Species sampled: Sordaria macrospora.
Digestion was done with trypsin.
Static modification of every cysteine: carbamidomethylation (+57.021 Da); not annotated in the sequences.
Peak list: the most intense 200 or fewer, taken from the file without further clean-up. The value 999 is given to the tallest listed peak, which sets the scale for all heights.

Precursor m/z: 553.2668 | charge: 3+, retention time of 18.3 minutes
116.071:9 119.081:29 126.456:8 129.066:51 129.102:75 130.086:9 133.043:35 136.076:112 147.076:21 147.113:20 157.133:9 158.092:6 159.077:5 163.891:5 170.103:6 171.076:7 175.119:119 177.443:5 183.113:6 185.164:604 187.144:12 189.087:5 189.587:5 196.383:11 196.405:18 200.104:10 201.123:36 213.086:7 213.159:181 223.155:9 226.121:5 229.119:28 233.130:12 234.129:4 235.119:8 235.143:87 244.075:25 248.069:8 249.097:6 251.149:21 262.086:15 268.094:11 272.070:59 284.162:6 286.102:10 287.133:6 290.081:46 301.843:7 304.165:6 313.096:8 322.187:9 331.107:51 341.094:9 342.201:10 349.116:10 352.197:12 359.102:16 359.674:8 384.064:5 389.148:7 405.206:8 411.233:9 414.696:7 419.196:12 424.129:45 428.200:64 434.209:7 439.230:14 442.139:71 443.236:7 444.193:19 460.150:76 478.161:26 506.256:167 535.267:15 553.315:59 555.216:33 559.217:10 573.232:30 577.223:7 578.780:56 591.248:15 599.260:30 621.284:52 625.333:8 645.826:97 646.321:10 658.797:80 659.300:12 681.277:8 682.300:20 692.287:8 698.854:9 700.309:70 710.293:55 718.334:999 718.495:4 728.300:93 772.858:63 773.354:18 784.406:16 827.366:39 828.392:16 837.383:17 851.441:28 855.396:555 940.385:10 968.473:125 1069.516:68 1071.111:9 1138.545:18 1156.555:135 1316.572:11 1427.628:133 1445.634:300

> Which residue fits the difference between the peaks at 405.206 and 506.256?
Measured gap 101.050 versus residue mass 101.048: a match to threonine (T).

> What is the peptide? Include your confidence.
IVECSTIHPDTTER (secure, 99%)

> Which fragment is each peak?
| m/z | ion |
|---|---|
| 175.119 | y1 |
| 304.165 | y2 |
| 405.206 | y3 |
| 506.256 | y4 |
| 621.284 | y5 |
| 718.334 | y6 |
| 359.674 | y6++ |
| 855.396 | y7 |
| 428.200 | y7++ |
| 968.473 | y8 |
| 1069.516 | y9 |
| 535.267 | y9++ |
| 1156.555 | y10 |
| 578.780 | y10++ |
| 1316.572 | y11 |
| 658.797 | y11++ |
| 1445.634 | y12 |
| 772.858 | y13++ |
| 213.159 | b2 |
| 342.201 | b3 |
| 158.092 | y1-NH3 |
| 287.133 | y2-NH3 |
| 837.383 | y7-H2O |
| 419.196 | y7-H2O++ |
| 1138.545 | y10-H2O |
| 1427.628 | y12-H2O |
| 185.164 | a2 |
| 171.076 | internal ST-H2O |
| 189.087 | internal ST |
| 201.123 | internal VE-CO |
| 213.086 | internal PD |
| 223.155 | internal IH-CO |
| 229.119 | internal VE |
| 235.119 | internal HP |
| 248.069 | internal CS |
| 251.149 | internal IH |
| 262.086 | internal EC-CO |
| 272.070 | internal EC-H2O |
| 290.081 | internal EC |
| 331.107 | internal CST-H2O |
| 349.116 | internal CST |
| 352.197 | internal TIH |
| 389.148 | internal VEC |
| 439.230 | internal STIH |
| 478.161 | internal ECST |
| 133.043 | imm. C(cam) |
| 659.300 | y11++ M+1 |
| 773.354 | y13++ M+1 |

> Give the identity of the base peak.
That peak, m/z 718.334, is y6: the last 6 residues (PDTTER), charge 1+.

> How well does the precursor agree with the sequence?
The error is +0.5 ppm, given a calculated m/z of 553.2665.